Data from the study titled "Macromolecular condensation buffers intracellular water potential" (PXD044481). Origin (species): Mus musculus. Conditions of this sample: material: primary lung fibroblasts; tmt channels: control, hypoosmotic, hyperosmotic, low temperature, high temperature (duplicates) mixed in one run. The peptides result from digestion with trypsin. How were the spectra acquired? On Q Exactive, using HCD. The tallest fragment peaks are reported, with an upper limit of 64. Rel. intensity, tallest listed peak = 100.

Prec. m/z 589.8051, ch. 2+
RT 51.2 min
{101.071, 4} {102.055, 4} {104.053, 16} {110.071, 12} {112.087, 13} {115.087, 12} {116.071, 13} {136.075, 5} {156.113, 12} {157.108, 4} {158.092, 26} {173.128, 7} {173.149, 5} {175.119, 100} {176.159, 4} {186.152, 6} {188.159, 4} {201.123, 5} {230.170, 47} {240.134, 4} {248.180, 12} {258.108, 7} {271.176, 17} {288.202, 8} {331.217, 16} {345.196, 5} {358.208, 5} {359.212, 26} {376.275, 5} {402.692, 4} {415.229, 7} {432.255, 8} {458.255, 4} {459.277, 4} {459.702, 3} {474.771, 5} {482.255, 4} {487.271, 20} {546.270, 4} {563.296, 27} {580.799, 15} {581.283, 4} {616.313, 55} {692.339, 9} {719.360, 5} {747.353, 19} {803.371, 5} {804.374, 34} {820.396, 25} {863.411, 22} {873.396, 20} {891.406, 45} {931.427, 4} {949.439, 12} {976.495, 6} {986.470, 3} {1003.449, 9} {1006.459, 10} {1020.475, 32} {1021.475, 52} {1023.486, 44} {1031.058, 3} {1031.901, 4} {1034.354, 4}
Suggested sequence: [TMT6plex]-EQEMGSLR (0.99)
Modified residues: a TMT 6/10/11-plex tag on the N-terminus | Theoretical neutral mass: 1177.5964 Da | Error: -0.6 ppm | Share of listed intensity explained: 68% | Observed mass: 1177.596 Da | Residues the ladder does not order: none
Marked peaks:
175.12,y1+
616.31,b3+
230.17,intact tag
891.41,b6+
804.37,b5+
563.30,y5+
158.09,y1-NH3+
359.21,b1+
820.40,y7+
863.41,a6+
487.27,b2+
873.40,b6-H2O+
747.35,b4+
271.18,y2-NH3+
331.22,a1+
104.05,imm. M
580.80,precursor-H2O++
112.09,imm. R-NH3
692.34,y6+
432.26,y4+
288.20,y2+
258.11,internal-QE
415.23,y4-NH3+
173.13,internal-SL-CO
358.21,y3-NH3+
719.36,a4+
201.12,internal-SL
803.37,y7-NH3+
546.27,y5-NH3+
459.28,a2+
102.06,imm. E
101.07,imm. Q
157.11,y1-H2O+
986.47,b7-H2O+